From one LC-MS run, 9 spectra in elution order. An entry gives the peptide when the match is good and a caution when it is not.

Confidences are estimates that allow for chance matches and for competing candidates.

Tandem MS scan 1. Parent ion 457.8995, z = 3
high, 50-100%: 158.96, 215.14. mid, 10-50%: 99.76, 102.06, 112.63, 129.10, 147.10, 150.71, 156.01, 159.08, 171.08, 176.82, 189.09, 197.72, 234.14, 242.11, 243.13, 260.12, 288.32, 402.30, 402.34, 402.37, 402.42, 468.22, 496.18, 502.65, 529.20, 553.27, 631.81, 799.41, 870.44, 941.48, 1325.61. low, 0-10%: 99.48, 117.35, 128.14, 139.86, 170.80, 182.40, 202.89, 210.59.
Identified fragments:
234.14 → y2
799.41 → y7
870.44 → y8
941.48 → y9
243.13 → b2
129.10 → y1-H2O
468.22 → y4-NH3
215.14 → a2
242.11 → internal TSA-H2O
260.12 → internal TSA
102.06 → imm. E
Candidate peptides: {"LETSAAADKNHSK": 0.85}
Modified residues: none
Precursor error: -1.7 ppm
Bond coverage: 5 of 12
Residues the ladder does not order: L1-E2, T3-S4, A7-H11, S12-K13

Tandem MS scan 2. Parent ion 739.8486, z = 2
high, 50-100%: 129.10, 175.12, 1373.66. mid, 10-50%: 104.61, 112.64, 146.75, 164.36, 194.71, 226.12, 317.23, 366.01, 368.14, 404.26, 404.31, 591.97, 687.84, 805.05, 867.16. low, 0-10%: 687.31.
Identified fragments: -
Candidate peptides: not identified

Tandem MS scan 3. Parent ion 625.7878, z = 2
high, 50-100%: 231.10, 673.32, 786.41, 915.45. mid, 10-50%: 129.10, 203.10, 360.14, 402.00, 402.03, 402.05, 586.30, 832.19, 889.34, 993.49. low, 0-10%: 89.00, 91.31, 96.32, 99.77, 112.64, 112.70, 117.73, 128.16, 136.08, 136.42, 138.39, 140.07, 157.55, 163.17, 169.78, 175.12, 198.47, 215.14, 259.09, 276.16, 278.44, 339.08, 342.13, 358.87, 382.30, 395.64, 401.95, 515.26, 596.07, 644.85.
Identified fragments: -
Candidate peptides: no reliable match

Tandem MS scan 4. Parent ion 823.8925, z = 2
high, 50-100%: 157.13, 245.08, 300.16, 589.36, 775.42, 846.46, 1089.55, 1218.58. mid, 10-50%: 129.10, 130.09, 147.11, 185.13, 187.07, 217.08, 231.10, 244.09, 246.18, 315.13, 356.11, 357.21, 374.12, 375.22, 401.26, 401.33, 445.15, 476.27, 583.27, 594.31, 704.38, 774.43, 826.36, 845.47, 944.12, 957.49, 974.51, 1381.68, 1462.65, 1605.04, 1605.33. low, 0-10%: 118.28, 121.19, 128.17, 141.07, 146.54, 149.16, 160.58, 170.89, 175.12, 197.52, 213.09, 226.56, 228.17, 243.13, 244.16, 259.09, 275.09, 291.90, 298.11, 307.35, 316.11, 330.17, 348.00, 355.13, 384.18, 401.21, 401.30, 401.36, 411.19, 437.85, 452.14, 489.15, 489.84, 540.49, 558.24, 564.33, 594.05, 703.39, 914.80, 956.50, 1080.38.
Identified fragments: -
Candidate peptides: none found

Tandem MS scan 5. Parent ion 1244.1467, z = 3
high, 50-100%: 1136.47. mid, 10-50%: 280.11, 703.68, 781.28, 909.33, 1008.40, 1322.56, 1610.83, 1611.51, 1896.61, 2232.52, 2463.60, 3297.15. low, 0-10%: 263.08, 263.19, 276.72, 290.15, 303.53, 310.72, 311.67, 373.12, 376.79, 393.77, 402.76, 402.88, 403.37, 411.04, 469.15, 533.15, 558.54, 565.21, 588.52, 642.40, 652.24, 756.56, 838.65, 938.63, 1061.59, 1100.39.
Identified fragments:
290.15 → y2
565.21 → y4
652.24 → y5
781.28 → y6
909.33 → y7
1008.40 → y8
1136.47 → y10
1322.56 → y12
280.11 → a2
373.12 → internal PC[+57.0215]D
533.15 → internal PC[+57.0215]DC[+57.0215]
Candidate peptides: {"C[+57.0215]FDGFYGFHTGQGC[+57.0215]QPC[+57.0215]DC[+57.0215]NSVGAVQESC[+57.0215]DDR": 0.90}
Modified residues: carbamidomethylation on C1, carbamidomethylation on C14, carbamidomethylation on C17, carbamidomethylation on C19 and carbamidomethylation on C29
Precursor error: +3.0 ppm
Bond coverage: 8 of 31
Residues the ladder does not order: C1-N20, S21-V22, G23-A24, C29-D30, D31-R32

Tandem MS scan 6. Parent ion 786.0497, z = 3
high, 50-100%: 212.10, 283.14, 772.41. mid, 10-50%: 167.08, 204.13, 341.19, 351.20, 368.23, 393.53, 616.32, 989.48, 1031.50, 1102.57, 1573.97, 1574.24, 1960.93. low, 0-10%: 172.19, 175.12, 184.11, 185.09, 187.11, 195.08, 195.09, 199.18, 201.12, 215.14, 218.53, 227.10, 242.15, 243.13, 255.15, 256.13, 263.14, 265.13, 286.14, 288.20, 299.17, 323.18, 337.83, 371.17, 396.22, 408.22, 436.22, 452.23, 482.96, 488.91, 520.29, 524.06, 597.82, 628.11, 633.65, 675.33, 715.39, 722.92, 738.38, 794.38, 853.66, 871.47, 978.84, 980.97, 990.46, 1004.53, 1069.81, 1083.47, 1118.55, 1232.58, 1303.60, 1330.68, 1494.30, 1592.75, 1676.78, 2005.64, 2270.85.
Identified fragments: -
Candidate peptides: no peptide assigned

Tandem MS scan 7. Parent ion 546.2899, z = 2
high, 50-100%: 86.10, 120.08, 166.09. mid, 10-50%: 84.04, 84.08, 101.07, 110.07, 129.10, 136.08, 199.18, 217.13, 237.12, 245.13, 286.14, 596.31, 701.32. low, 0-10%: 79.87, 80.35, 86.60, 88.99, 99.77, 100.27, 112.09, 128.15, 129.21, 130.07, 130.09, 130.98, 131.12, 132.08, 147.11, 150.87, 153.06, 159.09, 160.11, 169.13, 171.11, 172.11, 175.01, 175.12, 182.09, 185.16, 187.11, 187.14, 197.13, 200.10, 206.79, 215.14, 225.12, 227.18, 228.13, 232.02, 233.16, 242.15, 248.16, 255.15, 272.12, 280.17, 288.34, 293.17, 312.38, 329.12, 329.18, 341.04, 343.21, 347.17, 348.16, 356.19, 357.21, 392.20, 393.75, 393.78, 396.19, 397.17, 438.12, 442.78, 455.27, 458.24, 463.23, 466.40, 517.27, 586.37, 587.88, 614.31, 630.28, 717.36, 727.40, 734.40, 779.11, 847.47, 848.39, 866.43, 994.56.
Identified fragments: -
Candidate peptides: unidentified

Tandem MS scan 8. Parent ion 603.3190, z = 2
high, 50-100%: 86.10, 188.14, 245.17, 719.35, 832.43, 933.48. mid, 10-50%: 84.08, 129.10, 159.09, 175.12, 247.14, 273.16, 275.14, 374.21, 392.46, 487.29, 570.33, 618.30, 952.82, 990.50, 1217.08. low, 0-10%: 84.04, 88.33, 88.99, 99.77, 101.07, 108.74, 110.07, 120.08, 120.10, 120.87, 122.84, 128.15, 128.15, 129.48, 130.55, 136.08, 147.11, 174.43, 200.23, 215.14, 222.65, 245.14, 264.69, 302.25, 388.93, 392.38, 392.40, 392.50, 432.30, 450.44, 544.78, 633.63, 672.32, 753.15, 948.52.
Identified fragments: -
Candidate peptides: not identified

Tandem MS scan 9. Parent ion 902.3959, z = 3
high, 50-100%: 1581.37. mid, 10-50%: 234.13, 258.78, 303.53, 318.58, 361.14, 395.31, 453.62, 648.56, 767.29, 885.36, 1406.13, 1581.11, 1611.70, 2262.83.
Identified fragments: -
Candidate peptides: no confident match

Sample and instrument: Sample species: Schistosoma mansoni. Conditions of this sample: material: esophageal fragment; time: adult, 45 days after mouse infection. Enzyme used for proteolysis: trypsin.